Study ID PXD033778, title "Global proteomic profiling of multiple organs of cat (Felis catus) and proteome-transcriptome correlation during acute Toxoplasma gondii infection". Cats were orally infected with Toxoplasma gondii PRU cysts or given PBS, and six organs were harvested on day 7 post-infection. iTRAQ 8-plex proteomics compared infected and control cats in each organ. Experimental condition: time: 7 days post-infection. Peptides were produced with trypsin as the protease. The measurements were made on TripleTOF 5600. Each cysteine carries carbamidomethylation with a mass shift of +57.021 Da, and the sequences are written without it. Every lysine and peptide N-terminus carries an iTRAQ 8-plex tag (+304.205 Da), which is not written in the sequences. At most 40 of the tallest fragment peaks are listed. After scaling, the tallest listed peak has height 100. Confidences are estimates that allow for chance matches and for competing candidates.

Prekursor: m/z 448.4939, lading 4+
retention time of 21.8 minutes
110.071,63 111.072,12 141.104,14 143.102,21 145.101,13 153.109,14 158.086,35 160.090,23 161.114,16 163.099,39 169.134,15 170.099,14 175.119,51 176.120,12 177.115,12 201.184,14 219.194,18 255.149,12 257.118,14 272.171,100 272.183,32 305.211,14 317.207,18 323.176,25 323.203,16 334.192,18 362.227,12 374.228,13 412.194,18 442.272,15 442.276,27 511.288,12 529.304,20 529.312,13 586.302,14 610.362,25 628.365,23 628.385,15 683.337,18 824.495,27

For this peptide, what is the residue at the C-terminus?
The residue is arginine (R).

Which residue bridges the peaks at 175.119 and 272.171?
For a gap of 97.052, the match is proline (P), with residue mass 97.053.

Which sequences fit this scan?
HSVPVHFPAQDPR (high, 99%)

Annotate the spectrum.
110.07 = imm(H); 175.12 = y1; 255.15 = y2-17; 272.17 = y2; 305.21 = whole tag; 442.27 = b1; 511.29 = b2-18; 529.30 = b2; 586.30 = y5; 610.36 = b3-18; 628.37 = b3; 824.50 = b5

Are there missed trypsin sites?
No, none.

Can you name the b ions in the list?
b1, b2, b3 and b5.

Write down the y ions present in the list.
y1, y2 and y5.

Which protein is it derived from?
Arylsulfatase B (ARSB, P33727), residues 510 to 522.